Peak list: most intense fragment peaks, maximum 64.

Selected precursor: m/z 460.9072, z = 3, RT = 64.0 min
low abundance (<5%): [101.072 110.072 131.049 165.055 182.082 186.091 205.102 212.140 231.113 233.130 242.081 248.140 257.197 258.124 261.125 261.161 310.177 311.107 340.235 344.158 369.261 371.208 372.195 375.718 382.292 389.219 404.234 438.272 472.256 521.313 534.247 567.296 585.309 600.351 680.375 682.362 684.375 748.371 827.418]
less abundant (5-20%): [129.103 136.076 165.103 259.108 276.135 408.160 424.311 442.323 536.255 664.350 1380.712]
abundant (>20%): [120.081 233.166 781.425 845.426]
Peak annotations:
- Q immonium, 101.07
- F immonium, 120.08
- Y immonium, 136.08
- y1, 182.08
- internal PY-CO, 233.13
- internal FI-CO, 233.17
- a2, 248.14
- internal KK, 257.20
- b2-H2O, 258.12
- b2-NH3, 259.11
- internal PY, 261.13
- internal FI, 261.16
- b2, 276.14
- y2, 310.18
- internal YM[Oxidation], 311.11
- internal QFI, 389.22
- internal M[Oxidation]KK, 404.23
- internal PYM[Oxidation], 408.16
- y3, 438.27
- y4-CH4SO, 521.31
- internal PYM[Oxidation]K, 536.26
- y4-H2O, 567.30
- y4, 585.31
- internal PYM[Oxidation]KK, 664.35
- y5-CH4SO, 684.38
- y5, 748.37
- y6-CH4SO, 781.43
- y6, 845.43
- precursor, 1380.71
ID: FQFIPYM[Oxidation]KKY
How sure: fairly confident
Other possibilities: FQIFPYM[Oxidation]KKY (doubtful)
Two adjacent residues could be the other way round.
Theoretical neutral mass: 1379.6948 Da
Mass error: +3.6 ppm
Explained intensity: 78%
Cleavages seen: 7 of 9
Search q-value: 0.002
Protein match: Methylsterol monooxygenase 1 (MSMO1, Q15800)
Organism: Homo sapiens
Precursor neutral mass: 1379.700 Da
Residues the ladder does not order: F1-Q2, F3-I4

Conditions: Sample: Homo sapiens. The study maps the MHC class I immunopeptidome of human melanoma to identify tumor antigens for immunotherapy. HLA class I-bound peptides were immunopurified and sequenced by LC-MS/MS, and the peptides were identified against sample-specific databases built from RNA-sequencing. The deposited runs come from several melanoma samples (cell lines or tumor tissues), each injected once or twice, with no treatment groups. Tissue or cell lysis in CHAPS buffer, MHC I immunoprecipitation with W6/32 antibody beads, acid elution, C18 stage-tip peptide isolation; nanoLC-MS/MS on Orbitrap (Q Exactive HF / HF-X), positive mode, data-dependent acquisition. Recorded for this sample: extract: MHC class I immunoprecipitated peptides. No digest: the peptides were measured without adding a protease.